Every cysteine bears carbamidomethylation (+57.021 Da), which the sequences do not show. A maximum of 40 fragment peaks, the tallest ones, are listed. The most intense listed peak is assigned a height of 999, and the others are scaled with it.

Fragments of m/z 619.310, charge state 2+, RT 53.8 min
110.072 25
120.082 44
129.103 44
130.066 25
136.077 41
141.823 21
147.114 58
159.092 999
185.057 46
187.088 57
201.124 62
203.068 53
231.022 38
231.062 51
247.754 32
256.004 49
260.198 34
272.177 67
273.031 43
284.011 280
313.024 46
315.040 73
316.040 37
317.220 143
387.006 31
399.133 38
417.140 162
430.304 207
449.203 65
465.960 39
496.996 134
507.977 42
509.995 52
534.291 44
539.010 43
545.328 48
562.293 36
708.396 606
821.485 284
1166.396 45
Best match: DDWIYDLGIK [0.99]
Modifications: none | Intensity explained: 67% | Observed mass: 1236.605 Da | Stretches of unproven order: none
Peak identities: y1-H2O+ at 129.103; imm. Y at 136.077; y1+ at 147.114; imm. W at 159.092; a2+ at 203.068; b2+ at 231.062; y2+ at 260.198; y3+ at 317.220; b3-H2O+ at 399.133; b3+ at 417.140; y4+ at 430.304; internal YDLG at 449.203; y5+ at 545.328; y6+ at 708.396; y7+ at 821.485

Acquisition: Source species: Homo sapiens. Fragment ions were generated by HCD.